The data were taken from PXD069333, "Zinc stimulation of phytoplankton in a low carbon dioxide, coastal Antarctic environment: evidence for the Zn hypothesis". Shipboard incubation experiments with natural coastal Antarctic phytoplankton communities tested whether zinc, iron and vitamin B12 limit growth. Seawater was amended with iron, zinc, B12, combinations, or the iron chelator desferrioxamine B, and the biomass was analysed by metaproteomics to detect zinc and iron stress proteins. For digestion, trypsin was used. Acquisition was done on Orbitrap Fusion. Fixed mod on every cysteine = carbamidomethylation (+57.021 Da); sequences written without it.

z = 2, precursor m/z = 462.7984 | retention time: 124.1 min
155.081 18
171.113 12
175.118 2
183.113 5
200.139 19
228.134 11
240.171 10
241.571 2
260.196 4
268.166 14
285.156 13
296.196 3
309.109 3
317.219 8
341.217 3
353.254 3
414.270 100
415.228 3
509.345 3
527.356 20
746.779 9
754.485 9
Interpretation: GLNIIPGIK
Confidence: secure
Mods: none
Chemical formula: C43H77N11O11
Calculated monoisotopic mass: 923.5804 Da
Intensity explained: 84%
Observed mass: 923.582 Da
Stretches of unproven order: G1-L2, I8-K9
Peak identities:
414.270  y4
527.356  y5
200.139  int. LN-28
155.081  int. PG
268.166  int. IPG
285.156  b3
171.113  b2
228.134  int. LN
754.485  y7
317.219  y3
260.196  y2
341.217  int. LNI